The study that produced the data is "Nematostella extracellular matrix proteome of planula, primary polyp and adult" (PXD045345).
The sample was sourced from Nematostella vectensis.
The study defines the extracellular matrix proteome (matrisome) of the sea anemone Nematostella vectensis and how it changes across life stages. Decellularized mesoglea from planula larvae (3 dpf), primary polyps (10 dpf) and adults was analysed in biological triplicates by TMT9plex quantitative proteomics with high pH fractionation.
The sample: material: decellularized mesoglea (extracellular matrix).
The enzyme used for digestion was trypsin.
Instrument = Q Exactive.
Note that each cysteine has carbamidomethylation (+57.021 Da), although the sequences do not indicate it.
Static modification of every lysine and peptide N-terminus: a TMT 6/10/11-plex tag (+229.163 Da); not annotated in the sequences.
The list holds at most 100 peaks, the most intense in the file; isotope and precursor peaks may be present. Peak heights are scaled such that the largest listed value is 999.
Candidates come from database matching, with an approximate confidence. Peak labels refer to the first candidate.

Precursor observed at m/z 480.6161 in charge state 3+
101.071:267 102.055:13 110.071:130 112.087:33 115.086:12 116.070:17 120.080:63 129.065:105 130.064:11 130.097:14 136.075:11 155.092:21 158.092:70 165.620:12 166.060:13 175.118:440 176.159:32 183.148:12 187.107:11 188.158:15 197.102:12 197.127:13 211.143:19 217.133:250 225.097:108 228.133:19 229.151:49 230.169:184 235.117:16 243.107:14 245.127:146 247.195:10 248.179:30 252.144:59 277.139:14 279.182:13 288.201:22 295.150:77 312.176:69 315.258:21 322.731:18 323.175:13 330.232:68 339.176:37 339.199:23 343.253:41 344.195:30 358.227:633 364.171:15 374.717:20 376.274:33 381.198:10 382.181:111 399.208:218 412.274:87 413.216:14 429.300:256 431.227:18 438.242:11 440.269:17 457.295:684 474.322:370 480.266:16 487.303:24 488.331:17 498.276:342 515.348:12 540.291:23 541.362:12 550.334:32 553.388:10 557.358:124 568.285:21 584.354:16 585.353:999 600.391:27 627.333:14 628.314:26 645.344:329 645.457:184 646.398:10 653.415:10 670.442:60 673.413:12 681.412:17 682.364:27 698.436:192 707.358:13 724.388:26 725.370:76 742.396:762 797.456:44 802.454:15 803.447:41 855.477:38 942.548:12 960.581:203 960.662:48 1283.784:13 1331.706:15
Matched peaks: 175.118 -> y1, 312.176 -> y2, 399.208 -> y3, 498.276 -> y4, 645.344 -> y5, 323.175 -> y5²⁺, 742.396 -> y6, 855.477 -> y7, 358.227 -> b1, 457.295 -> b2, 585.353 -> b3, 698.436 -> b4, 942.548 -> b6, 158.092 -> y1-NH3, 295.150 -> y2-NH3, 381.198 -> y3-H2O, 382.181 -> y3-NH3, 480.266 -> y4-H2O, 627.333 -> y5-H2O, 628.314 -> y5-NH3, 724.388 -> y6-H2O, 725.370 -> y6-NH3, 440.269 -> b2-NH3, 681.412 -> b4-NH3, 330.232 -> a1, 429.300 -> a2, 557.358 -> a3, 670.442 -> a4, 183.148 -> int. LP-CO, 187.107 -> int. VS, 197.102 -> int. SH-CO, 211.143 -> int. LP, 217.133 -> int. PF-CO, 225.097 -> int. SH, 228.133 -> int. VQ, 245.127 -> int. PF, 339.199 -> int. QLP, 344.195 -> int. PFV, 431.227 -> int. PFVS, 568.285 -> int. PFVSH, 101.071 -> imm. Q, 110.071 -> imm. H, 112.087 -> imm. R-NH3, 120.080 -> imm. F, 230.169 -> intact tag
Best candidate: QVQLPFVSHR (confident, 99%)
Precursor mass error: +1.2 ppm
Intensity explained: 78%
Cleavages seen: 9 of 9
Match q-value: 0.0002
Protein's organism: Nematostella vectensis
Neutral mass: 1438.826 Da
Order not shown by the fragments: none